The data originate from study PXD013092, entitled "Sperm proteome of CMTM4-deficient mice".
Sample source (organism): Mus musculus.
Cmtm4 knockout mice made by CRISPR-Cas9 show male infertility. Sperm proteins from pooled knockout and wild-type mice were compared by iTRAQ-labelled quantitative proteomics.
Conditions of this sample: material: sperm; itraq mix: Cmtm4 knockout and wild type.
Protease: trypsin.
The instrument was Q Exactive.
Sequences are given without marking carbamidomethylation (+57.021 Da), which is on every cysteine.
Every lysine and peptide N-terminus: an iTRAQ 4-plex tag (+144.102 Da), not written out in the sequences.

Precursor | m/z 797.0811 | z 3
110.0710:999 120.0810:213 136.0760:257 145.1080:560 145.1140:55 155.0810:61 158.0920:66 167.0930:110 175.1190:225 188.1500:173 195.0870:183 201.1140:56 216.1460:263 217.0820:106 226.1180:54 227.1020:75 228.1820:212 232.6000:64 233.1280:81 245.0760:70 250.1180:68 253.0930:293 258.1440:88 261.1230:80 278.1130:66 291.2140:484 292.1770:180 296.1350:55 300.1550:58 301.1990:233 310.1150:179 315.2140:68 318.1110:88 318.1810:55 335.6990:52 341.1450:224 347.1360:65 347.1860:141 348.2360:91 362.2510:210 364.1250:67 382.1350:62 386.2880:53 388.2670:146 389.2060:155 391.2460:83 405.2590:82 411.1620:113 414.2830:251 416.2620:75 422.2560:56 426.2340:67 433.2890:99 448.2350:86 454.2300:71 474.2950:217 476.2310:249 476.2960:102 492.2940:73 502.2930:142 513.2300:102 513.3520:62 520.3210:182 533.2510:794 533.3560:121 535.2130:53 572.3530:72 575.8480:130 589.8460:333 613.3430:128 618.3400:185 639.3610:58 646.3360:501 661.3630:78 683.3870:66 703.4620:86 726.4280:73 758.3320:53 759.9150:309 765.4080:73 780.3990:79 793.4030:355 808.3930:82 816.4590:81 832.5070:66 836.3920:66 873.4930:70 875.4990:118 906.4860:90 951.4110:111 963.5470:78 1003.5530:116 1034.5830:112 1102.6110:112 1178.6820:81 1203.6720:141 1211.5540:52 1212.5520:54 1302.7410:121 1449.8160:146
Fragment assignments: y4 (513.2300) | y7 +STG (758.3320) | y12 (1211.5540) | b1 +A (216.1460) | b2 +M (347.1860) | b3 +E (476.2310) | b4 +G (533.2510) | b5 +I (646.3360) | b6 +F (793.4030) | b7 +I (906.4860) | b8 +K (1178.6820) | b8^2+ (589.8460) | b12^2+ (759.9150) | b13^2+ +L (816.4590) | a1 (188.1500) | a3 (448.2350) | a5 (618.3400) | a6 (765.4080) | PGA internal (226.1180) | TGH internal (296.1350) | EGI internal (300.1550) | GHD internal (310.1150) | MEG internal (318.1110) | GIF internal (318.1810) | PGAD internal (341.1450) | HDE-18 internal (364.1250) | HDE internal (382.1350) | TGHD internal (411.1620) | PGADL internal (454.2300) | FIK internal (533.3560) | immonium H (110.0710) | immonium F (120.0810) | tag ion (145.1080) | y12 M+1 (1212.5520)
Match: AMEGIFIKPGADLSTGHDEL
Reliability: 0.99
Competing matches: nothing close
Mods: only the fixed ones | Elemental formula: C100[13C]6H169N25[15N]2O33S | Error: -1.0 ppm | Matched intensity: 48% | Measured neutral mass: 2388.221 Da